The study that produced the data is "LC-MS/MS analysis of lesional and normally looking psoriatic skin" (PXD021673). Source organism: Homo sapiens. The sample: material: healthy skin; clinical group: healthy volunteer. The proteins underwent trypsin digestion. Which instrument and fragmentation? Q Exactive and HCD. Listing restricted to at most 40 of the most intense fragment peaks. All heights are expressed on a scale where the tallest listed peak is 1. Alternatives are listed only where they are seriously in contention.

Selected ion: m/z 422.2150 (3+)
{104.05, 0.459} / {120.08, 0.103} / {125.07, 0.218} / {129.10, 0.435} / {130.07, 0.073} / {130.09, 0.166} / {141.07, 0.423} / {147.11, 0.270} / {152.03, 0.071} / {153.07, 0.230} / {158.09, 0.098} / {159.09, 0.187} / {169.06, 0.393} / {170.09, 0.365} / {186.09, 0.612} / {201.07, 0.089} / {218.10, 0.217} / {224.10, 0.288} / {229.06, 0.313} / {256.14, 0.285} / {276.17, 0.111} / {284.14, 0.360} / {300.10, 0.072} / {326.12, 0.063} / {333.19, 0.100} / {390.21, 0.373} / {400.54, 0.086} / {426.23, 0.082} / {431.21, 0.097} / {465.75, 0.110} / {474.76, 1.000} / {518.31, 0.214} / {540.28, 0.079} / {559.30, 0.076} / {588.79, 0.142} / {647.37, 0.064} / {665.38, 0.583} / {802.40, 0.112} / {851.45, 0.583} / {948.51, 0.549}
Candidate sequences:
1. ANMPWFKGWK	0.99
PTMs: none
Share of listed intensity explained: 74%
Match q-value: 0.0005
Termini: one end was not made by the enzyme
Order not fixed by the main ion series: A1-N2
Ions assigned:
| m/z | ion |
|---|---|
| 104.05 | imm(M) |
| 120.08 | imm(F) |
| 129.10 | y1-H2O |
| 130.09 | y1-NH3 |
| 147.11 | y1 |
| 158.09 | a2 |
| 159.09 | imm(W) |
| 169.06 | b2-NH3 |
| 186.09 | b2 |
| 256.14 | internal PW-CO |
| 276.17 | internal FK |
| 284.14 | internal PW |
| 300.10 | b3-NH3 |
| 333.19 | y2 |
| 390.21 | y3 |
| 426.23 | y6++ |
| 431.21 | internal PWF |
| 474.76 | y7++ |
| 518.31 | y4 |
| 540.28 | y8++ |
| 559.30 | internal PWFK |
| 588.79 | y9-NH3++ |
| 665.38 | y5 |
| 802.40 | internal PWFKGW |
| 851.45 | y6 |
| 948.51 | y7 |